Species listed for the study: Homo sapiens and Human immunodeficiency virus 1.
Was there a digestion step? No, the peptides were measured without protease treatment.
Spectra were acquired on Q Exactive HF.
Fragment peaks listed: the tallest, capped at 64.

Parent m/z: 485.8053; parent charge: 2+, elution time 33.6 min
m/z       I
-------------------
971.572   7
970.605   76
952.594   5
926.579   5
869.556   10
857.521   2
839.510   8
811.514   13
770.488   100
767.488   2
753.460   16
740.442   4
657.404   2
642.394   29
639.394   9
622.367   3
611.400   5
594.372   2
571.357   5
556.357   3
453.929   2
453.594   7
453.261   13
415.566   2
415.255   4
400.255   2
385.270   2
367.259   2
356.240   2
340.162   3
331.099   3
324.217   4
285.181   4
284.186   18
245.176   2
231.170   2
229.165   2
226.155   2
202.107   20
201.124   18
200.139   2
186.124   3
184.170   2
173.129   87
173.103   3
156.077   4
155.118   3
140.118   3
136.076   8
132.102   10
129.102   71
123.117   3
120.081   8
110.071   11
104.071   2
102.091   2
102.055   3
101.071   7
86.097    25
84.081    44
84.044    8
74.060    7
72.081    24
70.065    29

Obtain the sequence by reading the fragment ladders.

Charge 2+ and m/z 485.8053 put the neutral mass of the precursor at 969.596 Da.

Series: y; read from: C-terminus; start: water plus a proton (19.018):
y1 132.102: +113.084 = L/I
y2 231.170: +99.068 = V
y4 415.255: +184.085 = possibly P + S
y5 571.357: +156.102 = R
y6 642.394: +71.037 = A
y7 770.488: +128.094 = K
y8 869.556: +99.068 = V
The gap from the last y ion to the whole peptide (MH+) is 101.05, which corresponds to T

b ions in order from the N-terminus, measured from a proton (1.007):
b2 201.124: +200.117 = possibly L/I + S, or T + V
b4 400.255: +199.131 = possibly A + K
b5 556.357: +156.102 = R
b7 740.442: +184.085 = possibly P + S
b8 839.510: +99.068 = V
From the end of the b ladder to the whole peptide (MH+, less water): 113.08 = L/I

The steps fix TVKAR[184.085]VL, where a mass stands for residues that they leave open. L is written for L/I.

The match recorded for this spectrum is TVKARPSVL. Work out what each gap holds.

PS weighs 184.085, for the gap of 184.085.
Total: 969.597 Da calculated, 969.596 Da from the precursor.

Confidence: confident, 99%
Ions assigned: [(132.102, "y1+"), (231.170, "y2+"), (415.255, "y4+"), (571.357, "y5+"), (642.394, "y6+"), (770.488, "y7+"), (869.556, "y8+"), (201.124, "b2+"), (400.255, "b4+"), (556.357, "b5+"), (740.442, "b7+"), (839.510, "b8+"), (753.460, "y7-NH3+"), (74.060, "a1+"), (173.129, "a2+"), (811.514, "a8+"), (970.605, "prec+"), (200.139, "KA internal"), (356.240, "KAR internal"), (70.065, "imm(P)"), (72.081, "imm(V)"), (84.081, "imm(K-NH3)"), (86.097, "imm(L/I)")]